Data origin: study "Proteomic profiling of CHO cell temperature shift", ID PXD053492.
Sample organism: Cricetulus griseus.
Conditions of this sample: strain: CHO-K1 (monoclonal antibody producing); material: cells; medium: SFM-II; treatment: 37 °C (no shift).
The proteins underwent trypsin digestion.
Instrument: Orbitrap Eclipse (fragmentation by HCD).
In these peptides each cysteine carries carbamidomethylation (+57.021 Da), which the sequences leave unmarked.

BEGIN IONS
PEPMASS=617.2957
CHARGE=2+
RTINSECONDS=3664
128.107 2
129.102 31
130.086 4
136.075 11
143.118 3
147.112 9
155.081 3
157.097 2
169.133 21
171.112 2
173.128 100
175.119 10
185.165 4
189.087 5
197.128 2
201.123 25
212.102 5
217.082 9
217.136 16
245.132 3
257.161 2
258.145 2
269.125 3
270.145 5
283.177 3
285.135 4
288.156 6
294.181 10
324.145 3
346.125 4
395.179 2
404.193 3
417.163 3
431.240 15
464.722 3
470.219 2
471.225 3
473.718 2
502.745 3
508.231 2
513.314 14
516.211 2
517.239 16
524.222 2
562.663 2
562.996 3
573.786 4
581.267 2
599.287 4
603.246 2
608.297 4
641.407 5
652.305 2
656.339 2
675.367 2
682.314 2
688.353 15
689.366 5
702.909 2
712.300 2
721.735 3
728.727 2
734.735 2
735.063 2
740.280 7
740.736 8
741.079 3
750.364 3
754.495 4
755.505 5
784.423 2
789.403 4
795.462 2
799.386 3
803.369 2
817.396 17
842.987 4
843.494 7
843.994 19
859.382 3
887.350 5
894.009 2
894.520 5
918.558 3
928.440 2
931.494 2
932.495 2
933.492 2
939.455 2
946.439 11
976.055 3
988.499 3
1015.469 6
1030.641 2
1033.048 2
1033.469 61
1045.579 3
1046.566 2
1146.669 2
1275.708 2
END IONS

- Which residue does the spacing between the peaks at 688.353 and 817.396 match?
  The gap is 129.043, which matches glutamate (E), residue mass 129.043.

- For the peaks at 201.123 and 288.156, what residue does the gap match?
  Peak-to-peak difference 87.033; matches serine (S), residue mass 87.032.

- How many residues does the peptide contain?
  Number of residues: 10.

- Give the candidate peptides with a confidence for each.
  SLSEEAWHFK - very high, 99%

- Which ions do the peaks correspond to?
  129.102 [y1-H2O+] | 130.086 [y1-NH3+] | 147.112 [y1+] | 173.128 [a2+] | 189.087 [int. SE-CO] | 201.123 [b2+] | 217.082 [int. SE] | 270.145 [b3-H2O+] | 285.135 [int. HF] | 288.156 [b3+] | 294.181 [y2+] | 324.145 [int. WH] | 346.125 [int. SEE] | 395.179 [int. AWH] | 417.163 [int. SEEA] | 431.240 [y3+] | 464.722 [y7-H2O++] | 473.718 [y7++] | 508.231 [y8-H2O++] | 516.211 [int. EEAW] | 517.239 [y8++] | 524.222 [int. EAWH] | 573.786 [y9++] | 608.297 [precursor-H2O++] | 688.353 [y5+] | 799.386 [y6-H2O+] | 817.396 [y6+] | 928.440 [y7-H2O+] | 946.439 [y7+] | 1015.469 [y8-H2O+] | 1033.469 [y8+]
Probable co-eluting peptide: IMGPNYTPGKKEDLYLKPIQR, charge 4, m/z 616.08; its peaks: 175.119 [y1+] | 245.132 [b2+] | 513.314 [y4+] | 641.407 [y5+] | 754.495 [y6+] | 1030.641 [y8+]